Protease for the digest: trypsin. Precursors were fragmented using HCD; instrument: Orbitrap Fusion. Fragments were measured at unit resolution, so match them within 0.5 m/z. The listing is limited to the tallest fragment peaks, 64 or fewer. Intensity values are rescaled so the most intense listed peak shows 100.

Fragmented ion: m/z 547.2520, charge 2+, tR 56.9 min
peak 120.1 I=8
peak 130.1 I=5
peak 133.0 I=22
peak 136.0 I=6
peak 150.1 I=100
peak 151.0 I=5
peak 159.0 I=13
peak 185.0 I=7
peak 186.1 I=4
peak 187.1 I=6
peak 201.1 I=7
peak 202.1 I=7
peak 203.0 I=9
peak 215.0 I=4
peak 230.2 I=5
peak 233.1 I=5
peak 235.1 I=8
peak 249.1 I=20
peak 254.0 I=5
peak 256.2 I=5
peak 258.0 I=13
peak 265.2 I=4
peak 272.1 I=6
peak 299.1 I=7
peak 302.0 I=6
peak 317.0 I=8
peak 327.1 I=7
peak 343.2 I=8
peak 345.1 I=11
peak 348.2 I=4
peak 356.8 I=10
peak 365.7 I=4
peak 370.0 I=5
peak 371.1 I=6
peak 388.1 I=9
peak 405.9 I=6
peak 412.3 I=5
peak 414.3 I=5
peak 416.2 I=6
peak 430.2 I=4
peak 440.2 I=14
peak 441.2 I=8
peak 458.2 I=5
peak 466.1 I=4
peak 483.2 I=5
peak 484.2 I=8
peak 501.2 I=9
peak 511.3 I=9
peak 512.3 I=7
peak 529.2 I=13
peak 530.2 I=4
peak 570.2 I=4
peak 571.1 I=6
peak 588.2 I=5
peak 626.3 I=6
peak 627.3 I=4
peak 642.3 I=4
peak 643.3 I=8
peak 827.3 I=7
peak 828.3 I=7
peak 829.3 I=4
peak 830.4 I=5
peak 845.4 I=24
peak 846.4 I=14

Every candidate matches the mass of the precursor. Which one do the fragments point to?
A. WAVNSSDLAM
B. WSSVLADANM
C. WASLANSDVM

C: WASLANSDVM. b and y ions matched to peaks: 3 for A, 2 for B and 8 for C.

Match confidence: 99%
Ions assigned:
133.0 y1-NH3
150.1 y1
230.2 a2
249.1 y2
258.0 b2
317.0 a3
327.1 b3-H2O
345.1 b3
430.2 a4
440.2 b4-H2O
458.2 b4
501.2 a5
511.3 b5-H2O
529.2 b5
530.2 b5 13C
626.3 b6-NH3
643.3 b6
827.3 b8-H2O
845.4 b8
846.4 b8 13C